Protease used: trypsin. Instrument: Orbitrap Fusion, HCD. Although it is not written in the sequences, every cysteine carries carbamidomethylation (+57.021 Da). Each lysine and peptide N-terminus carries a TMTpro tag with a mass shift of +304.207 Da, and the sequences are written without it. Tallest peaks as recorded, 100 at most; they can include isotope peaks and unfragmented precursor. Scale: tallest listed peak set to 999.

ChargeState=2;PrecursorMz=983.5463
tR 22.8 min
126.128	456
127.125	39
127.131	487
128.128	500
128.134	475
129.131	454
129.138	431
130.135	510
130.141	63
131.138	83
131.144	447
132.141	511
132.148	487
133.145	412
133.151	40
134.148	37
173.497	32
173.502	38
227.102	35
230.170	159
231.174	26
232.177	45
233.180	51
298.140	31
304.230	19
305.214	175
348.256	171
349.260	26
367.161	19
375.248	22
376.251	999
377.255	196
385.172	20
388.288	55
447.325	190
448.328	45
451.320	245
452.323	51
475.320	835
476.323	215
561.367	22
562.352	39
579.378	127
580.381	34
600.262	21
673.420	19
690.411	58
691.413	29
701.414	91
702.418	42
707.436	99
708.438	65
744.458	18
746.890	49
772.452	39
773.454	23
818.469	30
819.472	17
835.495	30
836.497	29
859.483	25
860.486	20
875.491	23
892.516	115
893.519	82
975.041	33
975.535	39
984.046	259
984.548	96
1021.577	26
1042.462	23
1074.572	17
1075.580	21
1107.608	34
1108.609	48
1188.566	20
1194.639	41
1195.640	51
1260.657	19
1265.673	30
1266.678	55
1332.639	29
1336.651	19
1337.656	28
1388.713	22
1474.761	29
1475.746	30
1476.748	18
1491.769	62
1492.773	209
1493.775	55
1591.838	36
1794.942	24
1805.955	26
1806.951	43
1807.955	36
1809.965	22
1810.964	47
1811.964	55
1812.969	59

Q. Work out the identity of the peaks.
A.
reporter 126.128
reporter 127.125
reporter 127.131
reporter 128.128
reporter 128.134
reporter 129.131
reporter 129.138
reporter 130.135
reporter 130.141
reporter 131.138
reporter 131.144
reporter 132.141
reporter 132.148
reporter 133.145
reporter 133.151
reporter 134.148
int PE 227.102
int PEA 298.140
whole tag 305.214
a1 348.256
a1 13C 349.260
b1 376.251
b1 13C 377.255
int PEAS 385.172
a2 447.325
a2 13C 448.328
y1 451.320
y1 13C 452.323
b2 475.320
b2 13C 476.323
y2-H2O 561.367
y2-NH3 562.352
y2 579.378
y2 13C 580.381
int PEASSQ 600.262
a4 673.420
y3-NH3 690.411
y3-NH3 13C 691.413
b4 701.414
b4 13C 702.418
y3 707.436
y3 13C 708.438
a5 744.458
b5 772.452
b5 13C 773.454
y4-NH3 818.469
y4-NH3 13C 819.472
y4 835.495
y4 13C 836.497
b6 859.483
b6 13C 860.486
y5-NH3 875.491
y5 892.516
y5 13C 893.519
precursor-NH3²⁺ 975.041
precursor-NH3²⁺ 13C 975.535
b8 1074.572
b8 13C 1075.580
y7 1107.608
y8 1194.639
y8 13C 1195.640
y9 1265.673
y11 1491.769

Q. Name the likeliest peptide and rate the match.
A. AVPEASSQGQQQK
Estimated probability: 99%

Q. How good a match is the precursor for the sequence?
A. Taking 983.5461 as the calculated m/z, the error equals +0.2 ppm.

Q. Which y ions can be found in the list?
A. y1, y2, y3, y4, y5, y7, y8, y9 and y11.

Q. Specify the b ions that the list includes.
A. b1, b2, b4, b5, b6 and b8.

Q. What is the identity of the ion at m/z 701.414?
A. The signal at m/z 701.414 corresponds to b4, namely the first 4 residues (AVPE), charge 1+.